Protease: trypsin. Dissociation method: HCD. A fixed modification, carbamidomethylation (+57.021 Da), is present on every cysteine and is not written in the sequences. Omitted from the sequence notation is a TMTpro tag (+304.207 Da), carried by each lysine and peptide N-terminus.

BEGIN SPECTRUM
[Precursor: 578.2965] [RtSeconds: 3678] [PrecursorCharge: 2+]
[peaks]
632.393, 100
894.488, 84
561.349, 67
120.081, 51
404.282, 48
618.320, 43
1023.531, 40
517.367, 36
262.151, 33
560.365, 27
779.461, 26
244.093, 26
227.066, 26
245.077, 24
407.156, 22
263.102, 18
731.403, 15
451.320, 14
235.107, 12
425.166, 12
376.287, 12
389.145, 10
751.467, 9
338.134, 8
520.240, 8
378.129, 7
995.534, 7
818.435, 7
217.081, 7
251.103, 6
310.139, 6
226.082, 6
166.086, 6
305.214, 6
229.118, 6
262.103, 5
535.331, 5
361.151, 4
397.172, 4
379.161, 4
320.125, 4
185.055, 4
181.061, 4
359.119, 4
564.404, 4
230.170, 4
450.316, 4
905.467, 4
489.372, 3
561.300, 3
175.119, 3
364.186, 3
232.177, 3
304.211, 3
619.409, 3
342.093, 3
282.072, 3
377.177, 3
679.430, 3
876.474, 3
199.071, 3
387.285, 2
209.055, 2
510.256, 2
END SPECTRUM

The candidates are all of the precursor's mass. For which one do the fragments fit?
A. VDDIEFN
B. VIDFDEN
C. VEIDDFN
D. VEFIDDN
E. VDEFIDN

Answer: B
Matched fragment ions of the b and y series: 3 for A, 7 for B, 3 for C, 2 for D and 2 for E.

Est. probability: 98%
Peak labels:
120.081,Imm-F
229.118,internal-ID
235.107,internal-DF-CO
244.093,y2-H2O+
245.077,y2-NH3+
262.103,y2+
263.102,internal-DF
305.214,intact tag
359.119,y3-H2O+
376.287,a1+
378.129,internal-DFD
404.282,b1+
489.372,a2+
517.367,b2+
632.393,b3+
751.467,a4+
779.461,b4+
876.474,b5-H2O+
894.488,b5+
995.534,a6+
1023.531,b6+